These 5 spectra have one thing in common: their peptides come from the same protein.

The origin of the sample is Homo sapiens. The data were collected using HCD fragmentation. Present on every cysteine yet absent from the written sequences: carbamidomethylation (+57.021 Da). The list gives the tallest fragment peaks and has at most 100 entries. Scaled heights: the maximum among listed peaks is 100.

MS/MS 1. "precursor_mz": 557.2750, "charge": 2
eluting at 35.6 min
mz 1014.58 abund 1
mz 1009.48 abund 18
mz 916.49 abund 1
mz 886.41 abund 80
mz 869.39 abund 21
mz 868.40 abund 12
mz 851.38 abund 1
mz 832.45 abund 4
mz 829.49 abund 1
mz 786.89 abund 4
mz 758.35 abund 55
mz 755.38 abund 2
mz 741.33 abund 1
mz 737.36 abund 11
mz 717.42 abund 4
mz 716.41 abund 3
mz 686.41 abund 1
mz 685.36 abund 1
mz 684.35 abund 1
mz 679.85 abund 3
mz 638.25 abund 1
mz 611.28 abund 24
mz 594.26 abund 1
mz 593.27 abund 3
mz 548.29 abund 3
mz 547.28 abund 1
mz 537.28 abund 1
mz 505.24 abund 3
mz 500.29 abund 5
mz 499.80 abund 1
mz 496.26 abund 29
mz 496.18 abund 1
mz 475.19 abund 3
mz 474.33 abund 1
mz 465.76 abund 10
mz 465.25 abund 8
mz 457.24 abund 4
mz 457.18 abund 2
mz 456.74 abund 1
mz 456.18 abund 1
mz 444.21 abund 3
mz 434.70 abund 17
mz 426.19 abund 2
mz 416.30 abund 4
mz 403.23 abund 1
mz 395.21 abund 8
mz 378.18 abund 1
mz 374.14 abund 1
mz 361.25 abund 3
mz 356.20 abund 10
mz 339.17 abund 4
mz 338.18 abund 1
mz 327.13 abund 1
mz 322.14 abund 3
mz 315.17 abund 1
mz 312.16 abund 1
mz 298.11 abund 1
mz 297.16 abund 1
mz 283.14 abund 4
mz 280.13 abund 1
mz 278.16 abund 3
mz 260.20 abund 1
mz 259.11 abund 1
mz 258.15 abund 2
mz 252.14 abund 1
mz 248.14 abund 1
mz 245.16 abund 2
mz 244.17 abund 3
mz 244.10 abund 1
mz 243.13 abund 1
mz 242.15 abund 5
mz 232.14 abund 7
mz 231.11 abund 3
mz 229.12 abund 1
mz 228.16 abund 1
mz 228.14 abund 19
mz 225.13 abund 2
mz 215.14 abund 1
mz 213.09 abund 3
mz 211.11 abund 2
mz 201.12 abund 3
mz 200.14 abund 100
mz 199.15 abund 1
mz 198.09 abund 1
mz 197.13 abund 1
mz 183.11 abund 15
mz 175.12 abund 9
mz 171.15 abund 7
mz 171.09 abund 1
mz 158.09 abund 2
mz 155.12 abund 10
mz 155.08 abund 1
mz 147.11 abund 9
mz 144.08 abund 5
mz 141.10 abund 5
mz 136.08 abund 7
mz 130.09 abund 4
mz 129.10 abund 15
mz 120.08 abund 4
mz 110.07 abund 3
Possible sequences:
#1 NIQFDTYGR - confident, 99%
Fragment ions:
y_1	175.12
y_2	232.14
y_3	395.21
y_4	496.26
y_5	611.28
y_6	758.35
y_7	886.41
b_2	228.14
b_3	356.20
y_1-NH3	158.09
y_3-NH3	378.18
y_5-H2O	593.27
y_5-NH3	594.26
y_6-NH3	741.33
y_7-H2O	868.40
y_7-NH3	869.39
y_7-H2O++	434.70
b_2-NH3	211.11
b_3-H2O	338.18
b_3-NH3	339.17
a_2	200.14
int. IQ	242.15
int. TYG	322.14
imm F	120.08
imm Y	136.08

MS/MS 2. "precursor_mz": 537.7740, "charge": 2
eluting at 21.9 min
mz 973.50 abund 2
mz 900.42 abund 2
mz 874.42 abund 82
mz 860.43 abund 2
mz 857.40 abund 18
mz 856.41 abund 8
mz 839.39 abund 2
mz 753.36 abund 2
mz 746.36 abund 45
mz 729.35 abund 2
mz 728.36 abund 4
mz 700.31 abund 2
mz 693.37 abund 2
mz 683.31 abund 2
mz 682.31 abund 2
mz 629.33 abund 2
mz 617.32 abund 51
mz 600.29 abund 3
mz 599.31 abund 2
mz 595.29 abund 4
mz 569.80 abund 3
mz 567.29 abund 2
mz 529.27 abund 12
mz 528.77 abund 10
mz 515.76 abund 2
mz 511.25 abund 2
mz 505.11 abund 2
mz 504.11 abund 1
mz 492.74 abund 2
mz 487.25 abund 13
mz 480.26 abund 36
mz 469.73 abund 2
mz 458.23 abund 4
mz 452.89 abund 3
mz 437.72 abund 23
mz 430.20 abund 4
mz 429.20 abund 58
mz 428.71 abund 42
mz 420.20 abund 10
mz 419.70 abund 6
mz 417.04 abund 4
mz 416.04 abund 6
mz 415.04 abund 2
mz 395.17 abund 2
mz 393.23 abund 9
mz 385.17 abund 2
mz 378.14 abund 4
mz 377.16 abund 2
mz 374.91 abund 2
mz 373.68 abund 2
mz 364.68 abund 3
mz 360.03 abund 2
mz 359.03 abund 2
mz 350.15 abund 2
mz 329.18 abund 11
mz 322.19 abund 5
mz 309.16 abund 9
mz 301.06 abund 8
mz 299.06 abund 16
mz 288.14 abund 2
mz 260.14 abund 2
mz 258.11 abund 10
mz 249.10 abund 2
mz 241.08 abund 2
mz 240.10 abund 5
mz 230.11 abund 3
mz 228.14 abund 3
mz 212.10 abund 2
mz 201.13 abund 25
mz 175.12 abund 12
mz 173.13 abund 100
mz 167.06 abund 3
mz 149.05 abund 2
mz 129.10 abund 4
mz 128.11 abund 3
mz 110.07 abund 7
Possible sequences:
#1 TVQEHSAFR - confident, 99%
Fragment ions:
y_1	175.12
y_2	322.19
y_3	393.23
y_4	480.26
y_5	617.32
y_5++	309.16
y_6	746.36
y_6++	373.68
y_7	874.42
y_7++	437.72
y_8	973.50
y_8++	487.25
b_2	201.13
b_3	329.18
b_4	458.23
b_5	595.29
b_6	682.31
b_7	753.36
b_8	900.42
y_5-H2O	599.31
y_5-NH3	600.29
y_6-H2O	728.36
y_6-H2O++	364.68
y_7-H2O	856.41
y_7-NH3	857.40
y_7-H2O++	428.71
y_7-NH3++	429.20
a_2	173.13
a_5	567.29
parent-H2O++	528.77
int. VQ	228.14
int. QE-CO	230.11
int. QE-H2O	240.10
int. QE	258.11
int. QEH-H2O	377.16
int. QEH	395.17
imm H	110.07
parent-H2O++ isotope	529.27

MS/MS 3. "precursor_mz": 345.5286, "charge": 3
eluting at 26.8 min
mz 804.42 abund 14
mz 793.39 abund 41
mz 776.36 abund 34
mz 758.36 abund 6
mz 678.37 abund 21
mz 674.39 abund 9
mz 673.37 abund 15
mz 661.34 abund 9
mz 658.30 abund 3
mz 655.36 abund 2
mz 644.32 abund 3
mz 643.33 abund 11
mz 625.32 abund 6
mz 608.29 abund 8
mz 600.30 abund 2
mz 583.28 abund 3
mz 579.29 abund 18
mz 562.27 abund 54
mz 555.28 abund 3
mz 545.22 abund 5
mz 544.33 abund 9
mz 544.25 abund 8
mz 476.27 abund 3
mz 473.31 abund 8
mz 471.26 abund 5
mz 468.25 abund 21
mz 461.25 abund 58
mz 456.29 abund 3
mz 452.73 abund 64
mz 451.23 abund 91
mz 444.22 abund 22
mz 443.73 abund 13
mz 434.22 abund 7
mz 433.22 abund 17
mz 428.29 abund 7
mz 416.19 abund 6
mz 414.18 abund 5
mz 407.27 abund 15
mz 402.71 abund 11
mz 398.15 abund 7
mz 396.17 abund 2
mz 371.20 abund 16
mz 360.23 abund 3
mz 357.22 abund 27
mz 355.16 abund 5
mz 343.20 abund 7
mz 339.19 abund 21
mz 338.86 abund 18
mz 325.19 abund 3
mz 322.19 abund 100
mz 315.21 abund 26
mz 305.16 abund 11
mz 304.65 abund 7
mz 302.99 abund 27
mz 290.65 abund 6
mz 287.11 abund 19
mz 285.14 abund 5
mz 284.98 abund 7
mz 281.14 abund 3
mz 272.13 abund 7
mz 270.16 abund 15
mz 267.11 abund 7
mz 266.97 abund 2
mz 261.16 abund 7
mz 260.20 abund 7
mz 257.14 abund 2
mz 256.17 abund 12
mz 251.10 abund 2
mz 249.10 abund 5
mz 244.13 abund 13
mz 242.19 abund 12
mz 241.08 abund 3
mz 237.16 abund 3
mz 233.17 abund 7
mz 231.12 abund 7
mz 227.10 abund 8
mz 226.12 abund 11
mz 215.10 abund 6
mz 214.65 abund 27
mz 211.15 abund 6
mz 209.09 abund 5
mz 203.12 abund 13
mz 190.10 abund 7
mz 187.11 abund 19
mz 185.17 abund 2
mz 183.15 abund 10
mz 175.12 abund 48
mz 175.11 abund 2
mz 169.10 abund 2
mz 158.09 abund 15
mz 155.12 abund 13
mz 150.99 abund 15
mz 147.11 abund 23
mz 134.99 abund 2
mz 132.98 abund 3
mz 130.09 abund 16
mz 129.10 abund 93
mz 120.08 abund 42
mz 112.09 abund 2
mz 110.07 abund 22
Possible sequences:
#1 IKDVQEFR - confident, 99%
Fragment ions:
y_1	175.12
y_2	322.19
y_3	451.23
y_3++	226.12
y_4	579.29
y_5	678.37
y_6	793.39
y_7++	461.25
b_2	242.19
b_3	357.22
b_4	456.29
y_1-NH3	158.09
y_2-NH3	305.16
y_3-H2O	433.22
y_4-NH3	562.27
y_4-H2O++	281.14
y_5-NH3	661.34
y_6-NH3	776.36
y_7-NH3++	452.73
a_4	428.29
int. DV-CO	187.11
int. DV	215.10
int. KD	244.13
int. KDV	343.20
int. KDVQ	471.26
imm R-NH3	112.09
imm F	120.08

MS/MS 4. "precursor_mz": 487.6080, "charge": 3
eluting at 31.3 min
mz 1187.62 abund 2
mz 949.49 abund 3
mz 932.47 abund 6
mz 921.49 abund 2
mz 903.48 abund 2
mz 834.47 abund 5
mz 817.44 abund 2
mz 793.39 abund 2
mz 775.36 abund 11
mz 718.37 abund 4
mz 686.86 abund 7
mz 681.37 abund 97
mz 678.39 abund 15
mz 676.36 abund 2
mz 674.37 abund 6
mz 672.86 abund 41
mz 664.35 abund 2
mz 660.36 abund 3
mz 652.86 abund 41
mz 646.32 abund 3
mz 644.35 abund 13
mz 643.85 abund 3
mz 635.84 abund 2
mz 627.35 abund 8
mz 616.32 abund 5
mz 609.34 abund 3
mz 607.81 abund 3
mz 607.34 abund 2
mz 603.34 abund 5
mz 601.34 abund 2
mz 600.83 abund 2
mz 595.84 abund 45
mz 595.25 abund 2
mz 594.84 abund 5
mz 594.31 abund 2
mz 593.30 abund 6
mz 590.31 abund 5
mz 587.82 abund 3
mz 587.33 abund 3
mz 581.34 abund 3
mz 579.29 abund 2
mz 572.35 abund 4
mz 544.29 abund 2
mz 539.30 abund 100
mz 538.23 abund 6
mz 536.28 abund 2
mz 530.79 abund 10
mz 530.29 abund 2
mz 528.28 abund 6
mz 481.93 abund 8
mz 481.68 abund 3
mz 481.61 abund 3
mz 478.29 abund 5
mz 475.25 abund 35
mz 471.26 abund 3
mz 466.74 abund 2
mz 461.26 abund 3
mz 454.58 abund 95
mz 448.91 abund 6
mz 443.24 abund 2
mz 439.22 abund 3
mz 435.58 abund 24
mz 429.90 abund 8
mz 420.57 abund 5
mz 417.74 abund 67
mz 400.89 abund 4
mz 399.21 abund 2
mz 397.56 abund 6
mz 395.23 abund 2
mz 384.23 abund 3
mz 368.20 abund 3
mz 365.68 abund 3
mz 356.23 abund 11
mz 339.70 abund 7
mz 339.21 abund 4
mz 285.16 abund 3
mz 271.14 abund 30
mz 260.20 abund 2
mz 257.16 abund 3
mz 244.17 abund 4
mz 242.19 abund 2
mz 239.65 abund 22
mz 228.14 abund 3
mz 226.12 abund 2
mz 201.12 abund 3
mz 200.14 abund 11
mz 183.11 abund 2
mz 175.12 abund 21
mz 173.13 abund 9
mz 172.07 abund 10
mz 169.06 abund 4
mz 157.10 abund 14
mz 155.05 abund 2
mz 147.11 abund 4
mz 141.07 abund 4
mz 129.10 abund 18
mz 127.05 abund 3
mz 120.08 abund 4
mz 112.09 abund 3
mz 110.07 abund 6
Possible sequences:
#1 VGNIKDVQEFRR - confident, 99%
Fragment ions:
y_1	175.12
y_3	478.29
y_3++	239.65
y_4	607.34
y_5++	368.20
y_6	834.47
y_6++	417.74
y_7	949.49
y_7++	475.25
y_8++	539.30
y_9++	595.84
y_9+++	397.56
y_10++	652.86
y_10+++	435.58
y_11++	681.37
y_11+++	454.58
b_2	157.10
b_3	271.14
b_4	384.23
b_6	627.35
b_11++	643.85
y_3-NH3	461.26
y_4-NH3	590.31
y_5-NH3	718.37
y_6-NH3	817.44
y_7-NH3	932.47
y_7-NH3++	466.74
y_8-H2O++	530.29
y_8-NH3++	530.79
y_9-NH3++	587.33
y_10-NH3++	644.35
y_11-NH3++	672.86
b_6-H2O	609.34
a_2	129.10
a_4	356.23
parent-NH3+++	481.93
int. GN	172.07
int. NI-CO	200.14
int. NI	228.14
int. IK	242.19
int. GNI	285.16
int. NIKD	471.26
imm R-NH3	112.09
imm F	120.08

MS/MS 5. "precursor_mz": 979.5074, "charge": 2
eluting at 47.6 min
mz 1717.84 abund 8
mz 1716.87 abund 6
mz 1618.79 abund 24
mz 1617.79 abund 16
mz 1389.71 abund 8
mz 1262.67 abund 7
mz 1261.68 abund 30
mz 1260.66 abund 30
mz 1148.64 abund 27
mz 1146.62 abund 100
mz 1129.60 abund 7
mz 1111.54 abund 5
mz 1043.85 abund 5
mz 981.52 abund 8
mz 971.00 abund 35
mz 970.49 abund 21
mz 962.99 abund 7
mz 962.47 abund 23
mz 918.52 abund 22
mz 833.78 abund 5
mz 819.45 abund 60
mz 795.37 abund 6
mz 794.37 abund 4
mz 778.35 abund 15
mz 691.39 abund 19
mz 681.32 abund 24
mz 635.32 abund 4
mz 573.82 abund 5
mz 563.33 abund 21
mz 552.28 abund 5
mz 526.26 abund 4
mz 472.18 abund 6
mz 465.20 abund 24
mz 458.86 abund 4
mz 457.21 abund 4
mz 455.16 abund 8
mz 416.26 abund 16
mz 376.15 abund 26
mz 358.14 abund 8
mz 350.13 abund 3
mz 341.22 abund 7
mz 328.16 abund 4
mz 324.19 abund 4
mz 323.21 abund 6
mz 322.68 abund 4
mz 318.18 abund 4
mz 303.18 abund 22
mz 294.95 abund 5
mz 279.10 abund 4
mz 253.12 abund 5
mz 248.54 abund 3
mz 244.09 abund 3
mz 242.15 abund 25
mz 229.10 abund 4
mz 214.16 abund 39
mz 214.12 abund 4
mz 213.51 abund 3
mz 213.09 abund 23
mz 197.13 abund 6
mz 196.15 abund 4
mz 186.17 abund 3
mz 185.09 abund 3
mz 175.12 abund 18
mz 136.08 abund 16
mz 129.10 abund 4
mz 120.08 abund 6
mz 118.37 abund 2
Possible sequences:
#1 QIVNNENPMVQQFIQR - confident, 99%
Fragment ions:
y_1	175.12
y_2	303.18
y_3	416.26
y_4	563.33
y_5	691.39
y_6	819.45
y_7	918.52
y_9	1146.62
y_9++	573.82
y_10	1260.66
y_11	1389.71
y_13	1617.79
y_14	1716.87
b_2	242.15
b_3	341.22
y_9-NH3	1129.60
b_3-H2O	323.21
b_3-NH3	324.19
b_5-NH3	552.28
b_6-NH3	681.32
b_7-NH3	795.37
a_2	214.16
parent-H2O++	970.49
parent-NH3++	971.00
int. VN	214.12
int. NN	229.10
int. NE	244.09
int. VNN	328.16
int. NNE	358.14
int. VNNE	457.21
int. NNEN	472.18
imm F	120.08
y_13 isotope	1618.79

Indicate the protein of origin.
Glutamate receptor 3 (GRIA3, P42263).

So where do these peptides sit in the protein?
TVQEHSAFR (44-52), VGNIKDVQEFRR (193-204), IKDVQEFR (196-203), QIVNNENPMVQQFIQR (271-286), NIQFDTYGR (369-377).

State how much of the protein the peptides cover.
The peptides cover 46 of the 894 residues, i.e. 5%.